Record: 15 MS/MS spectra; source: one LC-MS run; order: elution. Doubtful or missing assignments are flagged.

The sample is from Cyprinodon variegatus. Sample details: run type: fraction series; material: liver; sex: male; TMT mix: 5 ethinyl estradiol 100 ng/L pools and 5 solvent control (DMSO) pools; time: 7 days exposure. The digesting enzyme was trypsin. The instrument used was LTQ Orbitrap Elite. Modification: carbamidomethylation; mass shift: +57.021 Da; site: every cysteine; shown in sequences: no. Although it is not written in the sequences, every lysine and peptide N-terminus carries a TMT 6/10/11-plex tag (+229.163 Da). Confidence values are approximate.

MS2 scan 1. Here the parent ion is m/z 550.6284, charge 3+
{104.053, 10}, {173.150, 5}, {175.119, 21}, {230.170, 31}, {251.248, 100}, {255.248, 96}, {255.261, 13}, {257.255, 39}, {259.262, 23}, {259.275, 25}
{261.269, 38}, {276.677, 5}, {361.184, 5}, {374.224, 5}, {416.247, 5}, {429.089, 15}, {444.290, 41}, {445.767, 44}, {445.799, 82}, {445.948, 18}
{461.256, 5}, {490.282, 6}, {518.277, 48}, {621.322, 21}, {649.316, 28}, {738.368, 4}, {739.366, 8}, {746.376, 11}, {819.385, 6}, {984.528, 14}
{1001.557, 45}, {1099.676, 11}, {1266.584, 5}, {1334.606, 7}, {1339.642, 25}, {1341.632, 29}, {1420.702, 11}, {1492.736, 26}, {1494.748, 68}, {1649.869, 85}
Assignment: no reliable match

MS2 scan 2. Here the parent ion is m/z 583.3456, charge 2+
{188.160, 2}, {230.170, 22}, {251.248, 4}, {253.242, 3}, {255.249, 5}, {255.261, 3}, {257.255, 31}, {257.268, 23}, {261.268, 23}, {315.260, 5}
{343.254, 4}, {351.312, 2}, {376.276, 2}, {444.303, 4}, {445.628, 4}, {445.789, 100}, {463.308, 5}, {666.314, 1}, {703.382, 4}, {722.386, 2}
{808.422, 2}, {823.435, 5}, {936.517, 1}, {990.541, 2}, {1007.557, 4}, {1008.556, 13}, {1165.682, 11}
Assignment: ITGSDSK 50%; else anything else 50%
Ions assigned: tag ion (230.170), a1+ (315.260), b1+ (343.254), y1+ (376.276), b2+ (444.303), y2+ (463.308), b5+ (703.382), y5+ (722.386), y6+ (823.435), parent+ (1165.682)

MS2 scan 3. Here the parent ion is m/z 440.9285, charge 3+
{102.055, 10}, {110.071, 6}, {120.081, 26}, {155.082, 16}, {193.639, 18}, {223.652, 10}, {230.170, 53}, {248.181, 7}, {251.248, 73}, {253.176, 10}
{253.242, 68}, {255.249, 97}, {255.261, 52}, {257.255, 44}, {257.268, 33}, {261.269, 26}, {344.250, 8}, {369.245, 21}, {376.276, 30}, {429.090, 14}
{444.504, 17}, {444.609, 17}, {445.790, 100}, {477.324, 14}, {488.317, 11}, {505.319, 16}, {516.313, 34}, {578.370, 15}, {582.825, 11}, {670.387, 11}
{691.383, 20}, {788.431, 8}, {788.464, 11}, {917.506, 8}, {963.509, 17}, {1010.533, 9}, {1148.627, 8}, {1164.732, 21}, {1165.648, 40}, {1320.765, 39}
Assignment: RFPGEEK 95%
Elemental formula: C54[13C]8H99N13[15N]2O16
Monoisotopic mass: 1319.7603 Da
Ions assigned: imm. E (102.055), imm. F (120.081), b1++ (193.639), tag ion (230.170), y1+ (376.276), y2+ (505.319), b2-NH3+ (516.313), b4-NH3+ (670.387), y4+ (691.383), y5+ (788.431), parent+ (1320.765)

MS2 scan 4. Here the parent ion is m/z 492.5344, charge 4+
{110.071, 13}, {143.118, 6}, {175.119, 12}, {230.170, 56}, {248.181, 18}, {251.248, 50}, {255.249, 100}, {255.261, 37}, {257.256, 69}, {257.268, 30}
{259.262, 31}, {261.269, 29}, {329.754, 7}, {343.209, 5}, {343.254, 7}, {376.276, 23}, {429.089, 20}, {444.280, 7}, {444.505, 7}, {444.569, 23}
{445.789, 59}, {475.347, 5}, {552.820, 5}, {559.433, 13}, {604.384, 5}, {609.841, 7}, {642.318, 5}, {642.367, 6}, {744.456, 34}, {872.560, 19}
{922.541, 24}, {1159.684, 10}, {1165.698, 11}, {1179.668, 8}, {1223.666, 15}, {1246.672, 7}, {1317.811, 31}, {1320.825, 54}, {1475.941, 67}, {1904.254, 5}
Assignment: KGYDVSDPKDR 40%; else anything else 60%
Ions assigned: y1+ (175.119), tag ion (230.170), a1+ (559.433), y4+ (744.456), b4+ (922.541), b7+ (1223.666)

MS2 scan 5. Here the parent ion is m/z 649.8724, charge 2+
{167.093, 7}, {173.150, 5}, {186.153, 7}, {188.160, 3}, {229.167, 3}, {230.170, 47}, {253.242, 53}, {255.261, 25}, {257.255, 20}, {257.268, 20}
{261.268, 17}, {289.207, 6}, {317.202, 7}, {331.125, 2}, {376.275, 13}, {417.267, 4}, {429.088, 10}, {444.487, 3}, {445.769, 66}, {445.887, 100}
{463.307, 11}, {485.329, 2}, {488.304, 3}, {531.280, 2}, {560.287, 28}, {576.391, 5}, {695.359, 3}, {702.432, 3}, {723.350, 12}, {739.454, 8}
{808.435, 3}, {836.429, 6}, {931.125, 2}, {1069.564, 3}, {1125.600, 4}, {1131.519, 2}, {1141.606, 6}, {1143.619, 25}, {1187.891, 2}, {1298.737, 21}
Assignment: SQDYLSK 75%; else anything else 25%
Ions assigned: tag ion (230.170), a1+ (289.207), b1+ (317.202), y1+ (376.275), a2+ (417.267), y2+ (463.307), b3+ (560.287), y3+ (576.391), a4+ (695.359), b4+ (723.350), y4+ (739.454), a5+ (808.435), b5+ (836.429), parent+ (1298.737)

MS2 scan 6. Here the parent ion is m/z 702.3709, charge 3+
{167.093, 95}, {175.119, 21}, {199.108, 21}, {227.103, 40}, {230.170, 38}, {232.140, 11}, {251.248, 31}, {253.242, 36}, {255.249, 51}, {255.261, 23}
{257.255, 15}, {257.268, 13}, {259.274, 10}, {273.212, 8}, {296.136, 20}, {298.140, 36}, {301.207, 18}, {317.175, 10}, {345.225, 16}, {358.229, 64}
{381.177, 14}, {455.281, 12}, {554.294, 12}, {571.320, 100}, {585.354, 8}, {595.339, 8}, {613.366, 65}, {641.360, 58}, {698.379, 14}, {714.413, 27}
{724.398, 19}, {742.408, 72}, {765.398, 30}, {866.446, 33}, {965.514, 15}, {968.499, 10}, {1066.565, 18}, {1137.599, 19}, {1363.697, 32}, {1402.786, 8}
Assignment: WM(+15.99)TYVLTKCESGR 55%; else anything else 45%
Ions assigned: y1+ (175.119), tag ion (230.170), y2+ (232.140), y6+ (965.514), y7+ (1066.565)

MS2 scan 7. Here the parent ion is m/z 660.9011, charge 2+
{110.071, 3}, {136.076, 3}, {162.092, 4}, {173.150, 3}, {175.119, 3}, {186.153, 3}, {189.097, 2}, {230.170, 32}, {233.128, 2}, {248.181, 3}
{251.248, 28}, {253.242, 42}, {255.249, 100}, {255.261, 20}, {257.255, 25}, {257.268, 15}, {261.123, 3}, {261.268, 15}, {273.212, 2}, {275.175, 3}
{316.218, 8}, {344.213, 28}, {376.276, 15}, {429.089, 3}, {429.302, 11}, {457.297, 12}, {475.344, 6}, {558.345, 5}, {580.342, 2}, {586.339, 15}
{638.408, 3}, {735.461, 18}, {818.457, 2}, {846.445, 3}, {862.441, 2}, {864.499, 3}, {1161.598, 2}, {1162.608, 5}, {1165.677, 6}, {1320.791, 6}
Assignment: NIEPYVK 95%
Elemental formula: C56[13C]8H103N11[15N]2O16
Monoisotopic mass: 1319.7855 Da
Ions assigned: imm. Y (136.076), tag ion (230.170), a1+ (316.218), b1+ (344.213), y1+ (376.276), a2+ (429.302), b2+ (457.297), y2+ (475.344), a3+ (558.345), b3+ (586.339), y3+ (638.408), y4+ (735.461), y5+ (864.499), parent+ (1320.791)

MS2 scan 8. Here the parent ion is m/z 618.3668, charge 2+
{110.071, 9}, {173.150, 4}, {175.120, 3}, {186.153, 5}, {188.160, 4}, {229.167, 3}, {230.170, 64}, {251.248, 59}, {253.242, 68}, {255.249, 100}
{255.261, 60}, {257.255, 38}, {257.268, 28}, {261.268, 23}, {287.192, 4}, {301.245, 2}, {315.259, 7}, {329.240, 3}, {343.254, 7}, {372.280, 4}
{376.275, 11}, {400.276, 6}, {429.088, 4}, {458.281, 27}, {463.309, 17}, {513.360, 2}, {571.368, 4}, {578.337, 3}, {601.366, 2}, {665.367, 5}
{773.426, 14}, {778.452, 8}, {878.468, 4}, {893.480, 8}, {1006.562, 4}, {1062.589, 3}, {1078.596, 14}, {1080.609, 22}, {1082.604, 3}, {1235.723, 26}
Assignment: LDLSDSK 95%
Elemental formula: C48[13C]8H96N10[15N]2O18
Monoisotopic mass: 1234.7175 Da
Ions assigned: tag ion (230.170), a1+ (315.259), b1+ (343.254), y1+ (376.275), b2+ (458.281), y2+ (463.309), b3+ (571.368), y3+ (578.337), y4+ (665.367), b5+ (773.426), y5+ (778.452), y6+ (893.480), parent+ (1235.723)

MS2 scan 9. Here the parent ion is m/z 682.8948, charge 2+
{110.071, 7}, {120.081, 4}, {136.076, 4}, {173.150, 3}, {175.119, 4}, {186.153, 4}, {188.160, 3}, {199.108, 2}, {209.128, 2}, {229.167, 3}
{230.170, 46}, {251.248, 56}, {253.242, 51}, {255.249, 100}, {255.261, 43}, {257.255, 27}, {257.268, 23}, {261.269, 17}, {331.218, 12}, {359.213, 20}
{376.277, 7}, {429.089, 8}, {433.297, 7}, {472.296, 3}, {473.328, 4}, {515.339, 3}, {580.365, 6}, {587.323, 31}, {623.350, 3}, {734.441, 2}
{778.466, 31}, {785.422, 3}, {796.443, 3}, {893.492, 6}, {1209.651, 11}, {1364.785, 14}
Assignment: EIDPTFGK 90%
Elemental formula: C57[13C]8H103N11[15N]2O18
Monoisotopic mass: 1363.7753 Da
Ions assigned: imm. F (120.081), tag ion (230.170), a1+ (331.218), b1+ (359.213), y1+ (376.277), y2+ (433.297), b2+ (472.296), y3+ (580.365), b3+ (587.323), y5+ (778.466), b5+ (785.422), y6+ (893.492), parent+ (1364.785)

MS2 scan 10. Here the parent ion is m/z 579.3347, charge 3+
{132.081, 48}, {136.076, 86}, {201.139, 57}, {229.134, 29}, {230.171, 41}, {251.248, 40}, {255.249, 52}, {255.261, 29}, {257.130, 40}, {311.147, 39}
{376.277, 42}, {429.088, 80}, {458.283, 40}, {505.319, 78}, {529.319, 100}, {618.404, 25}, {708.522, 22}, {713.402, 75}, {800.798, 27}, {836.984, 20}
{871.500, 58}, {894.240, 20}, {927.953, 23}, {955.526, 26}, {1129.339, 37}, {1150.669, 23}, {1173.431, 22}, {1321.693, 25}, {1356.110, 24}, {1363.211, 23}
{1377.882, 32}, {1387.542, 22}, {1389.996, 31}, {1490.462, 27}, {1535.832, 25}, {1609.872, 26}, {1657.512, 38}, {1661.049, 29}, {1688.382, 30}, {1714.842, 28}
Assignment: LDAPSLEYLEK 98%
Elemental formula: C74[13C]8H132N14[15N]2O24
Monoisotopic mass: 1734.9809 Da
Ions assigned: imm. Y (136.076), tag ion (230.171), y1+ (376.277), b2+ (458.283), y2+ (505.319), b3+ (529.319), y3+ (618.404), b5+ (713.402), b7+ (955.526)

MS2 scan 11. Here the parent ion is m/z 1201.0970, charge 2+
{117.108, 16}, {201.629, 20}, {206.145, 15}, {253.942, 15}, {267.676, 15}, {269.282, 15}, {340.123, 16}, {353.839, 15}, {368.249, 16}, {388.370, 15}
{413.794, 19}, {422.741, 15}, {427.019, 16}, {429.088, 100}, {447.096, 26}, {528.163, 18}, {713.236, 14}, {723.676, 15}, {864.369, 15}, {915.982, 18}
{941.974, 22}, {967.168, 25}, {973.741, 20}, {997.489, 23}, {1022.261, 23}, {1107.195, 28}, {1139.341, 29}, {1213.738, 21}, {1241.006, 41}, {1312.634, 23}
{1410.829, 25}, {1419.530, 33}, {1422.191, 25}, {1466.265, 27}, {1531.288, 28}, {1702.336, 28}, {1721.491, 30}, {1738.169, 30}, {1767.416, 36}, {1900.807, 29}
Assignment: unknown

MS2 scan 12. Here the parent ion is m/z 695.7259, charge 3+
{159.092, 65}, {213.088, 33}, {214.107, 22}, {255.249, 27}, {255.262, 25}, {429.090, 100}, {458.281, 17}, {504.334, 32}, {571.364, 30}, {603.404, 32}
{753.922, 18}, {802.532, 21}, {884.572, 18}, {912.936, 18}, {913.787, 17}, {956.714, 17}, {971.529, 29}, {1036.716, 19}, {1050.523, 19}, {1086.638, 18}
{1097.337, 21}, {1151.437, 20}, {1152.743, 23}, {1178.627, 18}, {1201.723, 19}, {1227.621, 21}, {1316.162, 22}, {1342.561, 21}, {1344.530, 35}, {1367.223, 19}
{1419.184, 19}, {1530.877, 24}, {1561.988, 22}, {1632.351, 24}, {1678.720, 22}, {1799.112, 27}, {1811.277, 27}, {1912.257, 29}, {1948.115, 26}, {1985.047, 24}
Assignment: DILVGDELPDWVGAK 75%; else anything else 25%
Ions assigned: imm. W (159.092), b2+ (458.281), y3+ (504.334), b3+ (571.364), y4+ (603.404), b7+ (971.529)

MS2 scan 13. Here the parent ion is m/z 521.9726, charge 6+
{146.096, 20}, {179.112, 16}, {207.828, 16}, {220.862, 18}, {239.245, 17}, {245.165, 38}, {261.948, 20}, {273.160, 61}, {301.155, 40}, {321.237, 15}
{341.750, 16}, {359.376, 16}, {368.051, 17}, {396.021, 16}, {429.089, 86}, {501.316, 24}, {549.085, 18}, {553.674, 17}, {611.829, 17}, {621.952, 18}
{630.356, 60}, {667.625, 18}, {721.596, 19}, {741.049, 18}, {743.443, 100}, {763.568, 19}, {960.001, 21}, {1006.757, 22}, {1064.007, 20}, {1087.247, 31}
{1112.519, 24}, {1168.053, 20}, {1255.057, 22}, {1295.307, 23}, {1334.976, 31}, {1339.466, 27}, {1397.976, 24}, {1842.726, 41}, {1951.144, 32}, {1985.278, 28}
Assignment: none found

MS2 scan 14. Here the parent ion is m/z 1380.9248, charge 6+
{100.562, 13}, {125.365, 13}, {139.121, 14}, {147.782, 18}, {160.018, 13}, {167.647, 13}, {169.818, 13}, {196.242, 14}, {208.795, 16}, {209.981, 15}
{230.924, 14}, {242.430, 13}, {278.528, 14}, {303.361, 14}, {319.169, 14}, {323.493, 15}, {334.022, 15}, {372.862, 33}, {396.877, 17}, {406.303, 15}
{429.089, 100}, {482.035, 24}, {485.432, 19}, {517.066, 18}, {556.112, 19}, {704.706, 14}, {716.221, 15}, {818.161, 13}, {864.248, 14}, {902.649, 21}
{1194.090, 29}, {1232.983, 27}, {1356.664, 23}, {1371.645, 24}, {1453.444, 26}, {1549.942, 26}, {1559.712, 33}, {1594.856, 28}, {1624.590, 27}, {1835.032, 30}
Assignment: unknown

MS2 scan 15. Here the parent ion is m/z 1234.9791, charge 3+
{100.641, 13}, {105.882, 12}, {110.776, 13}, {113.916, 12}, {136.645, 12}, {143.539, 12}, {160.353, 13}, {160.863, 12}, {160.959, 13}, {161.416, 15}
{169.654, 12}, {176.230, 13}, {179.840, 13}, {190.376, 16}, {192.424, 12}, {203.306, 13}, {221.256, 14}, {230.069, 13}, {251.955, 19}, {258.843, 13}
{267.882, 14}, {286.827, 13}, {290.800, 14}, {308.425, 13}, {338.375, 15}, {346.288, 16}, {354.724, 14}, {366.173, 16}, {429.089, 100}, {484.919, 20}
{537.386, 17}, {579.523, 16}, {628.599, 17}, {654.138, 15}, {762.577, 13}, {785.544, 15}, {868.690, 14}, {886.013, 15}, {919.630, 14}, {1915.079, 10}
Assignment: no peptide assigned